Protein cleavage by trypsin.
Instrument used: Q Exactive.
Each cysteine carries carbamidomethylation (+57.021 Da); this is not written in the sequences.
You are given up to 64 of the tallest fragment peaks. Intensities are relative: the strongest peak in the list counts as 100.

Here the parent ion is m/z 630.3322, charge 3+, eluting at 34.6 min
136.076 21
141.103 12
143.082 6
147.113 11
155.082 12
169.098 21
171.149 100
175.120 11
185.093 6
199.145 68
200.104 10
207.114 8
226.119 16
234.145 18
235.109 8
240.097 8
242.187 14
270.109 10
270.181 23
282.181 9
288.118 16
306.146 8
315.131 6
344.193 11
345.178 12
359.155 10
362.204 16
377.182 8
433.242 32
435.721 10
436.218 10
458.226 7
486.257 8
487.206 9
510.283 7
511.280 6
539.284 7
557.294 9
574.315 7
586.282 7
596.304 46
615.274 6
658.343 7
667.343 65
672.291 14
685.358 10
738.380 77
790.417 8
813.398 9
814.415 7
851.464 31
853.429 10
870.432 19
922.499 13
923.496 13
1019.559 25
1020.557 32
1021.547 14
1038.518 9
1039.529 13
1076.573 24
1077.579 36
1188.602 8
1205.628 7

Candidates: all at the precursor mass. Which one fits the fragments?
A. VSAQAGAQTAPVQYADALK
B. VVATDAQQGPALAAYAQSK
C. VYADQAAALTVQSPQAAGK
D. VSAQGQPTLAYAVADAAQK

B, VVATDAQQGPALAAYAQSK. Series b and y, matched ions: 2 for A, 19 for B, 2 for C and 1 for D.

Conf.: near certain
Annotation: 136.076 (immonium Y), 141.103 (internal-PA-CO), 143.082 (internal-AA), 147.113 (y(1)+), 155.082 (internal-GP), 169.098 (internal-PA), 171.149 (a(2)+), 199.145 (b(2)+), 200.104 (internal-AQ), 207.114 (internal-AY-CO), 226.119 (internal-GPA), 234.145 (y(2)+), 235.109 (internal-AY), 242.187 (a(3)+), 270.109 (internal-ATD-H2O), 270.181 (b(3)+), 282.181 (internal-PAL), 288.118 (internal-ATD), 306.146 (internal-AAY), 315.131 (internal-DAQ), 344.193 (y(3)-H2O+), 345.178 (y(3)-NH3+), 359.155 (internal-ATDA), 362.204 (y(3)+), 377.182 (internal-AAYA), 433.242 (y(4)+), 486.257 (b(5)+), 510.283 (y(10)++), 539.284 (b(6)-H2O+), 557.294 (b(6)+), 596.304 (y(5)+), 658.343 (y(13)-NH3++), 667.343 (y(6)+), 685.358 (b(7)+), 738.380 (y(7)+), 851.464 (y(8)+), 870.432 (b(9)+), 922.499 (y(9)+), 923.496 (y(9)+ isotope), 1019.559 (y(10)+), 1020.557 (y(10)+ isotope), 1038.518 (b(11)+), 1076.573 (y(11)+), 1205.628 (b(13)-NH3+)